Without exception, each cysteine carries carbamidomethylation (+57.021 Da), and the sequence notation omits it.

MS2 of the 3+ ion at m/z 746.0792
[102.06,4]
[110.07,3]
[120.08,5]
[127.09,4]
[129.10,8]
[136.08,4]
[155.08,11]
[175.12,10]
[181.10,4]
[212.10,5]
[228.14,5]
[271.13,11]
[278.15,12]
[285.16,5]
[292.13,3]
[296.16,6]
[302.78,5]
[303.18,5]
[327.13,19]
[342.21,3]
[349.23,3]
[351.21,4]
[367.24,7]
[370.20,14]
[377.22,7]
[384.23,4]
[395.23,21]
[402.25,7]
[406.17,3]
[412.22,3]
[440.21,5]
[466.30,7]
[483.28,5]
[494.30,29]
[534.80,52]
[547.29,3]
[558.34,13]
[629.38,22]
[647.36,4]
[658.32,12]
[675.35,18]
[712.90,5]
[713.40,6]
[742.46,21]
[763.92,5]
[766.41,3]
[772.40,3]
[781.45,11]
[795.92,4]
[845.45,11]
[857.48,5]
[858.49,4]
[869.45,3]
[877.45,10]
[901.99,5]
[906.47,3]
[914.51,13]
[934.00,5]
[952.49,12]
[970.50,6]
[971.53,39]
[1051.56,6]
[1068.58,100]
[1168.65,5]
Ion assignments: 175.12 is y1; 303.18 is y2; 402.25 is y3; 558.34 is y4; 629.38 is y5; 742.46 is y6; 914.51 is y8; 971.53 is y9; 1068.58 is y10; 534.80 is y10 2+; 781.45 is y15 2+; 384.23 is b4; 547.29 is b5; 675.35 is b6; 772.40 is b7; 869.45 is b8; 970.50 is b9; 1168.65 is b11; 658.32 is b6-NH3; 952.49 is b9-H2O; 1051.56 is b10-H2O; 129.10 is a2; 127.09 is internal-PG-CO; 155.08 is internal-PG; 212.10 is internal-PGG; 228.14 is internal-IN; 278.15 is internal-PPT-H2O; 285.16 is internal-GIN; 292.13 is internal-YQ; 296.16 is internal-PPT; 327.13 is internal-PGGD; 395.23 is internal-PPTV; 406.17 is internal-NYQ; 440.21 is internal-PGGDL; 494.30 is internal-PPTVV; 136.08 is immonium Y
Plausible peptides:
  VGINYQPPTVVPGGDLARVQR, almost certain
Modifications: none; Theoretical neutral mass: 2235.2124 Da; Mass error: +1.5 ppm; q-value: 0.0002; Neutral mass: 2235.216 Da; Order not fixed by the main ion series: V1-N4, G14-D15

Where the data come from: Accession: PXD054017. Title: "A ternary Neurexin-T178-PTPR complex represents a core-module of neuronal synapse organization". Species listed for the study: Mus musculus and Rattus norvegicus. The digestion used trypsin. Frag. method: HCD.